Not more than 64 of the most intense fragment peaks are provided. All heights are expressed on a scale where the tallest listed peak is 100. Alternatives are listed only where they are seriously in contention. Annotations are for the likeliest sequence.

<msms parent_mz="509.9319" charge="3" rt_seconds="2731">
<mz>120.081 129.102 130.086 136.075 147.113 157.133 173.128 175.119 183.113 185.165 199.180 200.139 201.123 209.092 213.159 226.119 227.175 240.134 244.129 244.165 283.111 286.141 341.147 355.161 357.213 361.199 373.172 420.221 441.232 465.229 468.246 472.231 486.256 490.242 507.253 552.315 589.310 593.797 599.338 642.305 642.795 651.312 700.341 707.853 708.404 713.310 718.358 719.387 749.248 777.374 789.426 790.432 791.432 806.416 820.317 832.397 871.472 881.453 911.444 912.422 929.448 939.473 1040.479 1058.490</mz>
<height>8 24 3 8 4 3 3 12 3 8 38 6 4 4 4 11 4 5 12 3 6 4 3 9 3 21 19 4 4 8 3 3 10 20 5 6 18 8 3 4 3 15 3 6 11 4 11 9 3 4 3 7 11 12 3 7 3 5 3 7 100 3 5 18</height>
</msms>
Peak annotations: y1 = 175.119, y2 = 361.199, y3 = 490.242, y4 = 589.310, y5 = 718.358, y6 = 832.397, y7 = 929.448, y7^2+ = 465.229, y8 = 1058.490, y9^2+ = 593.797, y10^2+ = 651.312, y11^2+ = 707.853, b2 = 227.175, b5 = 599.338, b8 = 939.473, y3-H2O = 472.231, y5-H2O = 700.341, y7-H2O = 911.444, y7-NH3 = 912.422, y8-H2O = 1040.479, y10-H2O^2+ = 642.305, y10-NH3^2+ = 642.795, a2 = 199.180, int. DK = 244.129, int. EPN = 341.147, int. DKE-H2O = 355.161, int. IDK = 357.213, int. DKE = 373.172, int. IDKE = 486.256
Interpretation: LIDKEPNEVEWR
Est. probability: 0.99
Calculated monoisotopic mass: 1526.7729 Da; Matched intensity: 65%; Bond coverage: 11 of 11; Protein match: Chloroplast lumen common family protein (KIW84_052083, A0A9D4WP59); Residues the ladder does not order: none

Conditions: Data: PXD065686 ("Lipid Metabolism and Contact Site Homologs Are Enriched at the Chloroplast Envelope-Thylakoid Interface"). The sample was sourced from Lathyrus oleraceus. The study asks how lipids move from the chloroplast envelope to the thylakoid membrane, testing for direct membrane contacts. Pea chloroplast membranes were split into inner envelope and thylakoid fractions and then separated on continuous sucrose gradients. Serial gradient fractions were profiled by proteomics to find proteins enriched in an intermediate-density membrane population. Conditions of this sample: material: chloroplast membrane fraction; extract: sucrose gradient membrane fraction, in-gel tryptic digest. The protein sample was treated with trypsin for digestion. The instrument in this experiment was Orbitrap Eclipse.